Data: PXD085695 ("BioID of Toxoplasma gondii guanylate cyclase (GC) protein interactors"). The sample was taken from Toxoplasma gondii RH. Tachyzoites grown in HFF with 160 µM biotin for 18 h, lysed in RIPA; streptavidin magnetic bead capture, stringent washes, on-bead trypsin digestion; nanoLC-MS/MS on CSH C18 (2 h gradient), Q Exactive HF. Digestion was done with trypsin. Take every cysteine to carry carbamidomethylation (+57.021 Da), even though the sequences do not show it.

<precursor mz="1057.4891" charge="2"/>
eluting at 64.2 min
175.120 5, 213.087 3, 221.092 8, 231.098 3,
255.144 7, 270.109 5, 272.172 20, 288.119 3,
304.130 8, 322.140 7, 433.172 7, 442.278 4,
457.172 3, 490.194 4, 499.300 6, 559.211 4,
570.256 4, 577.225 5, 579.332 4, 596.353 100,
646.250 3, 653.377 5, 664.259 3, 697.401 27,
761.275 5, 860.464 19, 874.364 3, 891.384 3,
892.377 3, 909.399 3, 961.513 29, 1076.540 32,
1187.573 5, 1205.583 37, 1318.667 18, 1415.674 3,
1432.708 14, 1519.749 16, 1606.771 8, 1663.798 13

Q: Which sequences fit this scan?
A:
1. YGTEGSSNLEDTYTPGGLPR - 0.99

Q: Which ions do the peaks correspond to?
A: 596.353 y6; 1205.583 y11; 1076.540 y10; 961.513 y9; 697.401 y7; 272.172 y2; 860.464 y8; 1318.667 y12; 1519.749 y14; 1432.708 y13; 1663.798 y16; 304.130 b3-H2O; 1606.771 y15; 221.092 b2; 322.140 b3; 433.172 b4-H2O; 255.144 y2-NH3; 499.300 y5; 1187.573 y11-H2O; 577.225 b6-H2O; 175.120 y1; 270.109 int. GTE-H2O; 579.332 y6-NH3; 442.278 y4; 490.194 b5-H2O; 231.098 int. TE; 288.119 int. GTE; 213.087 int. TE-H2O; 909.399 b9; 892.377 b9-NH3; 664.259 b7-H2O; 891.384 b9-H2O; 1415.674 y13-NH3

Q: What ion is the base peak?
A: m/z 596.353, ion y6, the last 6 residues (PGGLPR), charge 1+.